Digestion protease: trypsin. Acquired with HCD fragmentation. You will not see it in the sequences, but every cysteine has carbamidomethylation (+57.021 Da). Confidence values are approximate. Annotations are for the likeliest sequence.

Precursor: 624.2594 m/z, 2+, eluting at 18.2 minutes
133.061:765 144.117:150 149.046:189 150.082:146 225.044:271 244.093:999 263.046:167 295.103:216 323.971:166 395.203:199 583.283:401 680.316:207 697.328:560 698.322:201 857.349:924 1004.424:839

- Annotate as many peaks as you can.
  y3+ +YGR	395.20
y5+ +ST	583.28
y6+ +N	697.33
y7+ +C	857.35
y8+ +F	1004.42
b2+ +DQ	244.09

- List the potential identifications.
  DQFCNSTYGR
Est. probability: 0.99

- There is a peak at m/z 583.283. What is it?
  m/z 583.283 is identified as y5+, representing the last 5 residues (STYGR), charge 1+.